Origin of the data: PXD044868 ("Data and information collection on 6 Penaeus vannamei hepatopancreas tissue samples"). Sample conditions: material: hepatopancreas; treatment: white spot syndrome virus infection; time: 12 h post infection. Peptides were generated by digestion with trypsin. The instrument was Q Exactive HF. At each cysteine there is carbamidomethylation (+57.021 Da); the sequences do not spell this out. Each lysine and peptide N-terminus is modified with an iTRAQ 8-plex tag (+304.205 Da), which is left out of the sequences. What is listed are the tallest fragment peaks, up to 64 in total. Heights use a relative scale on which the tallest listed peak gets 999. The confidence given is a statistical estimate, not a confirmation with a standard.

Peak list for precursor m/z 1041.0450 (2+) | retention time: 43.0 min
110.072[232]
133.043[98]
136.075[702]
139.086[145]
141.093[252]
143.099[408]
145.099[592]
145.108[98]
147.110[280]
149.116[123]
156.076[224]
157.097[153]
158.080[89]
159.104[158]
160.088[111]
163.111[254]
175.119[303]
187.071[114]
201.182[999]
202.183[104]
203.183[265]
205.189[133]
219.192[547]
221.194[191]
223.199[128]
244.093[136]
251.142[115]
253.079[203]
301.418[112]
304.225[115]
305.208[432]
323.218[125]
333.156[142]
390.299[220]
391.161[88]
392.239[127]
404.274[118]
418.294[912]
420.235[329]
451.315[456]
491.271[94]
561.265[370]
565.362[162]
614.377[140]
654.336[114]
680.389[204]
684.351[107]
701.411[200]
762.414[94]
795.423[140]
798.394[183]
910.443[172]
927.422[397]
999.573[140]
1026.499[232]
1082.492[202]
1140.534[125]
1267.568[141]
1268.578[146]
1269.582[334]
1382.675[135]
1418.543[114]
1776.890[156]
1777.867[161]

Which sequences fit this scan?
IFDDDGDGQLSYK
Estimated confidence: highly likely
Runners-up: none

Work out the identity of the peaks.
imm(Y) 136.075
a(1) 390.299
b(1) 418.294
y(1) 451.315
b(2) 565.362
y(2) 614.377
b(3) 680.389
y(3) 701.411
b(4) 795.423
b(5) 910.443
y(6) 999.573
b(7) 1082.492
b(9) 1267.568
b(9) iso1 1268.578

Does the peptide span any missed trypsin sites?
No missed cleavages.

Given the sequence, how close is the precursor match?
Theory gives m/z 1041.0360; the error is then +8.7 ppm.